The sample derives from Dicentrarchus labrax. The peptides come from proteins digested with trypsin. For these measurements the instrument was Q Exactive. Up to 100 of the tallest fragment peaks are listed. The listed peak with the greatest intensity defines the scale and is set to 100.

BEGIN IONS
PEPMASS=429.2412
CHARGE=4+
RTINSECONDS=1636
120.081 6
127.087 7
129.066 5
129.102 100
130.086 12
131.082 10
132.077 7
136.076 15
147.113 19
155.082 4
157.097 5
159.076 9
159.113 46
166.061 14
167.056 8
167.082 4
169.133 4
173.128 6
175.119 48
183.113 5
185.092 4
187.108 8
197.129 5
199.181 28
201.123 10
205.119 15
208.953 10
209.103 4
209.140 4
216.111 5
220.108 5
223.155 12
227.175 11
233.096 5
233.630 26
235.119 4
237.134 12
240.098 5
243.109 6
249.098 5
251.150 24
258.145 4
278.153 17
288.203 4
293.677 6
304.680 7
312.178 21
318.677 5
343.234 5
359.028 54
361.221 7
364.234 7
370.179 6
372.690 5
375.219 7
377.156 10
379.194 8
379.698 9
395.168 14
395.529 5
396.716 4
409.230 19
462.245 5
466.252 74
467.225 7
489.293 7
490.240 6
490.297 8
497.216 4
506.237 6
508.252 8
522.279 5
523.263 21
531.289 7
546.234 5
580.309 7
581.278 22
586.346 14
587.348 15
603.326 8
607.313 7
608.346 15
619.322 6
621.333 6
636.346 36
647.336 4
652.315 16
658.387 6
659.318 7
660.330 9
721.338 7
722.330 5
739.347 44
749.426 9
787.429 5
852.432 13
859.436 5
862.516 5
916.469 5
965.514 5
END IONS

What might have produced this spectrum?
- LKEQHILLSADGPHR - 99%

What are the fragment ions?
175.119: y1 +R | 312.178: y2 +H | 409.230: y3 +P | 205.119: y3 2+ | 466.252: y4 +G | 233.630: y4 2+ | 581.278: y5 +D | 652.315: y6 +A | 739.347: y7 +S | 370.179: y7 2+ | 852.432: y8 +L | 965.514: y9 +L | 636.346: b5 | 318.677: b5 2+ | 749.426: b6 +I | 375.219: b6 2+ | 862.516: b7 +L | 721.338: y7-H2O | 531.289: y10-NH3 2+ | 619.322: b5-NH3 | 343.234: a3 | 364.234: HIL internal | 377.156: EQH-H2O internal | 395.168: EQH internal | 508.252: EQHI internal | 523.263: KEQH internal

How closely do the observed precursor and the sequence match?
The theoretical value, m/z 429.2403, yields a relative error of +2.0 ppm.